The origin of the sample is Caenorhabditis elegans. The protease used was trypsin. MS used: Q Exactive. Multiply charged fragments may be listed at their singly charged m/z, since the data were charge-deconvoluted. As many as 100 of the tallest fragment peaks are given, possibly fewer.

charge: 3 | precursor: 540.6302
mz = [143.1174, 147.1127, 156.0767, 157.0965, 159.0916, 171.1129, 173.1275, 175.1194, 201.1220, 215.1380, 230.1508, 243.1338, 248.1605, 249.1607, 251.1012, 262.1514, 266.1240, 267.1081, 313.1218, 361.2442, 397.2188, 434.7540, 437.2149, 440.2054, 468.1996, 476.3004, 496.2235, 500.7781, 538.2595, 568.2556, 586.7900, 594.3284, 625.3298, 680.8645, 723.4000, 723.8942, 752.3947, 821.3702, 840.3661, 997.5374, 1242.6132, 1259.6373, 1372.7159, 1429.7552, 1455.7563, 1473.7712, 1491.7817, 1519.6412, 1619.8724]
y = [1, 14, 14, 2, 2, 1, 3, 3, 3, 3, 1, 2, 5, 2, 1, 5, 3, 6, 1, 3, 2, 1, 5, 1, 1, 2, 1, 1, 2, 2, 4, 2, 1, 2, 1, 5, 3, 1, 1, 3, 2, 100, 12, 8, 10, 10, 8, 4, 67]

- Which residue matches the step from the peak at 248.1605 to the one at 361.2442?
  gap=113.0837; residue=leucine or isoleucine (L/I); residue mass=113.0841

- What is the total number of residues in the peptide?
  A total of 13 residues.

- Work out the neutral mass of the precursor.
  First m/z − 1.00728, then × 3: 1618.869 Da.

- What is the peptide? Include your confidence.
  LEAIRREEFDITK
Confidence: almost certain

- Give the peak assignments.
  147.1127: y1, 215.1380: a2, 230.1508: y2-H2O, 243.1338: b2, 248.1605: y2, 361.2442: y3, 434.7540: b7^2+, 680.8645: y11-NH3^2+, 997.5374: b8, 1242.6132: b10-NH3, 1259.6373: b10, 1372.7159: b11, 1455.7563: b12-H2O, 1473.7712: b12, 1619.8724: precursor

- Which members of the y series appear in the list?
  y1, y2 and y3.

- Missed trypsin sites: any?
  n = 2; after R5 and R6.

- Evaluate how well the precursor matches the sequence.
  The m/z should be 540.6299 in theory, so the error is +0.6 ppm.

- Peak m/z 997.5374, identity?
  mz=997.5374; ion=b8; description=the first 8 residues (LEAIRREE), charge 1+